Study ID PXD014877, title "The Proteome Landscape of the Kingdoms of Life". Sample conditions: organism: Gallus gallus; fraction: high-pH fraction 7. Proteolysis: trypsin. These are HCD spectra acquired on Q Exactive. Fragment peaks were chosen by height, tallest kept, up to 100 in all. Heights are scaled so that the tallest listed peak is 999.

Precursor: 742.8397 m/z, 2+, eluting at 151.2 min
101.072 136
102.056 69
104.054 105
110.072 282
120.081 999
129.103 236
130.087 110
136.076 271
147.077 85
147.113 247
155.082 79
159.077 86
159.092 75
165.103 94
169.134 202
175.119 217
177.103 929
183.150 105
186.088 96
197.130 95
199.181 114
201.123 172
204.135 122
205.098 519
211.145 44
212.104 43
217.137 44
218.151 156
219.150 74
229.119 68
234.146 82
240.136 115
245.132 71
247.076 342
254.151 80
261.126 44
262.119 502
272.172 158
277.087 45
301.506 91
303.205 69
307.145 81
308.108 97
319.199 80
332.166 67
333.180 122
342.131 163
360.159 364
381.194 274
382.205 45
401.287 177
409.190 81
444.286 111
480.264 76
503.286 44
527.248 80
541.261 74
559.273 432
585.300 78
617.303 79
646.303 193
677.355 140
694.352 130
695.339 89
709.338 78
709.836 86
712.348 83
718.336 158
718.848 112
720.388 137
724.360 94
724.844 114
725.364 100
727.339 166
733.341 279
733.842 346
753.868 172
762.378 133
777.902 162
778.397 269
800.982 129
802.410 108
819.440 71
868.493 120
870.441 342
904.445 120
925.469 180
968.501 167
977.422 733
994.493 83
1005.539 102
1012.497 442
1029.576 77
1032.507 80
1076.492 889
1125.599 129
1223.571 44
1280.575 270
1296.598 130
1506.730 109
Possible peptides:
  GFGFVD[-18.0106]FSSPEDAK, probability 0.85
Modified residues: dehydration on D6
Formula: C69H93N15O22
Calculated mass: 1483.6620 Da
Bond coverage: 10 of 13
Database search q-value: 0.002
Protein match: Nucleolin (NCL, P15771)
Observed mass: 1483.665 Da
What each peak is: imm E 102.056 | imm F 120.081 | y1-H2O 129.103 | y1-NH3 130.087 | y1 147.113 | a2 177.103 | y2-NH3 201.123 | b2 205.098 | y2 218.151 | b3 262.119 | y3 333.180 | internal PED 342.131 | a4 381.194 | b4 409.190 | y5-H2O 541.261 | y5 559.273 | y6 646.303 | y7 733.341 | prec-H2O 2+ 733.842 | y9 977.422 | y10 1076.492 | y11 1223.571 | y12 1280.575